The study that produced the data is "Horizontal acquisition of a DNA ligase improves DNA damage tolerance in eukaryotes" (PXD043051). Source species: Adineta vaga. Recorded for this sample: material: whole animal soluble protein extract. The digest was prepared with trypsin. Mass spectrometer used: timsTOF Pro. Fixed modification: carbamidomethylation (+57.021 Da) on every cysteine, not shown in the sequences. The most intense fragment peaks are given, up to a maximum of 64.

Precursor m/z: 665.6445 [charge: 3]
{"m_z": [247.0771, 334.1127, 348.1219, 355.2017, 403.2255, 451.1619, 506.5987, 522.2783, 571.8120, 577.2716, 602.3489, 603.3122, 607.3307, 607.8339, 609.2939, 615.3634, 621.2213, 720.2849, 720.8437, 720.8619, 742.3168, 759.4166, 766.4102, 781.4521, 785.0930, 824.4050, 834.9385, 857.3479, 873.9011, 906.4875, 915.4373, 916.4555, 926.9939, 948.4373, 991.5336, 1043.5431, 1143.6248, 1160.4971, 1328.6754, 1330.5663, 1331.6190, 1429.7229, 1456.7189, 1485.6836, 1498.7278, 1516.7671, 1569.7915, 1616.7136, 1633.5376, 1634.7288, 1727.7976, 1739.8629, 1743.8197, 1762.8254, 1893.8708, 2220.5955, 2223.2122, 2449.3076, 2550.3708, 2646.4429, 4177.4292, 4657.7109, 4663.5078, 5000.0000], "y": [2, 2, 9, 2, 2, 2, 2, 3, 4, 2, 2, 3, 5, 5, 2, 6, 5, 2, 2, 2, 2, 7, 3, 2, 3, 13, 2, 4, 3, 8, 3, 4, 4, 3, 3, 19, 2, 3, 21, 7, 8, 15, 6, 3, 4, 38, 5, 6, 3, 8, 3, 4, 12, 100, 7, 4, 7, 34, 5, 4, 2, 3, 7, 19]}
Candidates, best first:
* TMDMSTDAVHFRPVEMK (secure)
Mods: none
Calculated monoisotopic mass: 1993.9060 Da
Precursor mass error: +2.8 ppm
Intensity explained: 54%
Bonds covered: 12 of 16
Precursor neutral mass: 1993.912 Da
Ion assignments: 247.0771 [int MD] | 348.1219 [b3] | 522.2783 [y8++] | 571.8120 [y9++] | 603.3122 [y5] | 607.3307 [y10++] | 607.8339 [y10++ isotope] | 759.4166 [y6] | 824.4050 [y14++] | 906.4875 [y7] | 1043.5431 [y8] | 1328.6754 [y11] | 1429.7229 [y12] | 1498.7278 [y13-H2O] | 1516.7671 [y13] | 1762.8254 [y15] | 1893.8708 [y16]